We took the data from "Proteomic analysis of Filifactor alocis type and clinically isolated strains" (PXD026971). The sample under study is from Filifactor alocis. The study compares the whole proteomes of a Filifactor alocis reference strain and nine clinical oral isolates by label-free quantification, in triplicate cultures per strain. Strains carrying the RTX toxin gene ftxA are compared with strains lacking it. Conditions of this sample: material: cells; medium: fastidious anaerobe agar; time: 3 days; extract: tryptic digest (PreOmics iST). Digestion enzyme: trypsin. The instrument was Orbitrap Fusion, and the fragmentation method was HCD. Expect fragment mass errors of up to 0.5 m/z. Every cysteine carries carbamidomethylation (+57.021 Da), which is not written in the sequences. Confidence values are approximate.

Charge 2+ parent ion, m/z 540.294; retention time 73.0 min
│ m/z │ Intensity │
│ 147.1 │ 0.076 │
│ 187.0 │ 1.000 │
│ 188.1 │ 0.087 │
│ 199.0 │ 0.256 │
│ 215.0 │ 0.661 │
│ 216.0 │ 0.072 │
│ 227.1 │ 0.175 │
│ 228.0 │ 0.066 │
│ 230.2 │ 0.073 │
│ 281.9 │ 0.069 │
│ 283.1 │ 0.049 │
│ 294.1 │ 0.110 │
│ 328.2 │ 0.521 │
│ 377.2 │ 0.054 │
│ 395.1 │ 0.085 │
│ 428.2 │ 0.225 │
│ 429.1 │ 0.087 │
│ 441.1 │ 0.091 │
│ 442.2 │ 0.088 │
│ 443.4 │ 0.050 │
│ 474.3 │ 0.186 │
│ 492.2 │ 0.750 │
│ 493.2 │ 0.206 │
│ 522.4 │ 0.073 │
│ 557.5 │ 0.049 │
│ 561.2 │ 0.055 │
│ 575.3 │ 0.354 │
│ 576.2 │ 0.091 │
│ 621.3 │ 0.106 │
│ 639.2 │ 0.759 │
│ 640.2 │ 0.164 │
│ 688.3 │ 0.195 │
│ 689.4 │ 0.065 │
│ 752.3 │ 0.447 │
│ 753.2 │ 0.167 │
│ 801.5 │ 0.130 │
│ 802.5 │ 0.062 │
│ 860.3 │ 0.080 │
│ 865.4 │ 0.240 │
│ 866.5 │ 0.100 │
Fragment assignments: 147.1 is y1, 294.1 is y2, 395.1 is y3, 492.2 is y4, 639.2 is y5, 752.3 is y6, 865.4 is y7, 215.0 is b2, 328.2 is b3, 441.1 is b4, 187.0 is a2, 493.2 is y4+i, 640.2 is y5+i, 753.2 is y6+i, 866.5 is y7+i
Assignment: DVILFPTM(+15.99)K
Certainty: near certain, 99%
Modified residues: oxidation on M8
Monoisotopic mass: 1078.5733 Da
Cleavages seen: 7 of 8
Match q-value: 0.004
Protein: Lysine--tRNA ligase (lysS, D6GRE2)
Residues: 488-496
Neutral mass: 1078.573 Da